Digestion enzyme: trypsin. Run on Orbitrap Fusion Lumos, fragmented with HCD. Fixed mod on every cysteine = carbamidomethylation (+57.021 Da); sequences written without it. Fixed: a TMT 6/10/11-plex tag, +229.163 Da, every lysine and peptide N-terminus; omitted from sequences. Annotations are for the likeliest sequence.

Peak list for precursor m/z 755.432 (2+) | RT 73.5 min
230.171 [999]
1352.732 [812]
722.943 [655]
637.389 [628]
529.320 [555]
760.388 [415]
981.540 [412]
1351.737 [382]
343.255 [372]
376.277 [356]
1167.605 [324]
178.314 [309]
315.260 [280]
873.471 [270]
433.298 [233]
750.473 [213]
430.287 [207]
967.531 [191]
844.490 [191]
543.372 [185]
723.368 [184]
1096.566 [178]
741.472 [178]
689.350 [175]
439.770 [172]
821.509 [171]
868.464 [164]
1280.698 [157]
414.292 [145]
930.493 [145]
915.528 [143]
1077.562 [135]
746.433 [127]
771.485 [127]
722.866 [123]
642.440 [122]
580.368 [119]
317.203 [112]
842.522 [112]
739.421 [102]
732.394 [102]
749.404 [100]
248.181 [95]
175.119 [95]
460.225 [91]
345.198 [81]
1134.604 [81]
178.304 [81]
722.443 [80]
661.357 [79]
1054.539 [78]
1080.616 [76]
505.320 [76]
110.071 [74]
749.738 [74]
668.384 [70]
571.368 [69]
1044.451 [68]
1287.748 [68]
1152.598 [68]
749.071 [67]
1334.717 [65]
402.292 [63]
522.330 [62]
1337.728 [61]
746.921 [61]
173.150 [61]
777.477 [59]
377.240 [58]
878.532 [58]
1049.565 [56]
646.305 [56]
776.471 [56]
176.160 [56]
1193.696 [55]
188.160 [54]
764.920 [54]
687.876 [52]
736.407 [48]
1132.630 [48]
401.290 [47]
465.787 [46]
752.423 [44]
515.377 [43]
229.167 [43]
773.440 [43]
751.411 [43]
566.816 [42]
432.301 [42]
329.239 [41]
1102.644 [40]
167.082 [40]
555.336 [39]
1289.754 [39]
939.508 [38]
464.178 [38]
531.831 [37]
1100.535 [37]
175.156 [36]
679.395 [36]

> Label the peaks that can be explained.
  230.171 intact tag
  315.260 a1
  343.255 b1
  376.277 y1
  414.292 b2
  433.298 y2
  529.320 b3
  580.368 y3
  637.389 y4
  661.357 a4
  689.350 b4
  732.394 a5
  746.921 parent-17^2+
  750.473 y5
  760.388 b5
  821.509 y6
  873.471 b6
  930.493 b7
  981.540 y7
  1049.565 a8
  1077.562 b8
  1096.566 y8
  1167.605 y9

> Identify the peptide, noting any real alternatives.
LADCAIGFGK (high, 99%)

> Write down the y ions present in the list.
y1, y2, y3, y4, y5, y6, y7, y8 and y9.